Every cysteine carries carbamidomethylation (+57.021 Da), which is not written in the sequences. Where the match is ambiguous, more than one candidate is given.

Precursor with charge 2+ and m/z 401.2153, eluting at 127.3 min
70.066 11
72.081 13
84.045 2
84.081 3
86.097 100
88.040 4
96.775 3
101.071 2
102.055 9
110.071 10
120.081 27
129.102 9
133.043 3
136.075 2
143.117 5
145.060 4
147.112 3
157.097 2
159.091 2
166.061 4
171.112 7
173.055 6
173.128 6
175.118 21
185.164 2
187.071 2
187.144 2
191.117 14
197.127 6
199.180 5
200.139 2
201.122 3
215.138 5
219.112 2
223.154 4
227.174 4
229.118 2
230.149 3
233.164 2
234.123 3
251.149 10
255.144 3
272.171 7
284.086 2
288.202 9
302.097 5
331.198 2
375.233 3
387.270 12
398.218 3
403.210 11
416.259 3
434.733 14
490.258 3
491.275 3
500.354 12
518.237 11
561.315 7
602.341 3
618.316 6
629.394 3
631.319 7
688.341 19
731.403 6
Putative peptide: LGLDMPR (confidence 90%)
Modifications: none; Elemental formula: C34H60N10O10S; Calculated mass: 800.4215 Da; Matched intensity: 44%; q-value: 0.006; Residues the ladder does not order: none
Annotation:
70.066 11 imm P
72.081 13 ?
84.045 2 ?
84.081 3 ?
86.097 100 imm L/I
88.040 4 imm D
96.775 3 ?
101.071 2 ?
102.055 9 ?
110.071 10 ?
120.081 27 ?
129.102 9 ?
133.043 3 ?
136.075 2 ?
143.117 5 a2
145.060 4 ?
147.112 3 ?
157.097 2 ?
159.091 2 ?
166.061 4 ?
171.112 7 b2
173.055 6 ?
173.128 6 ?
175.118 21 y1
185.164 2 ?
187.071 2 ?
187.144 2 ?
191.117 14 ?
197.127 6 ?
199.180 5 ?
200.139 2 ?
201.122 3 internal LD-CO
215.138 5 ?
219.112 2 ?
223.154 4 ?
227.174 4 ?
229.118 2 internal LD
230.149 3 ?
233.164 2 ?
234.123 3 ?
251.149 10 ?
255.144 3 y2-NH3
272.171 7 y2
284.086 2 ?
288.202 9 ?
302.097 5 ?
331.198 2 ?
375.233 3 ?
387.270 12 ?
398.218 3 ?
403.210 11 y3
416.259 3 ?
434.733 14 ?
490.258 3 ?
491.275 3 ?
500.354 12 ?
518.237 11 y4
561.315 7 ?
602.341 3 ?
618.316 6 ?
629.394 3 ?
631.319 7 y5
688.341 19 y6
731.403 6 ?

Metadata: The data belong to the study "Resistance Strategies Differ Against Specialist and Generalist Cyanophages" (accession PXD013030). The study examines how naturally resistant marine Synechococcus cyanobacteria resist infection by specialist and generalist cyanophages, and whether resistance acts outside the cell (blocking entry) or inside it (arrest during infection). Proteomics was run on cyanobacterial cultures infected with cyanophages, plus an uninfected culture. Recorded for this sample: organism: Synechococcus; treatment: cyanophage infection. Protease for the digest: trypsin. The instrument in this experiment was Q Exactive; ions were fragmented by HCD.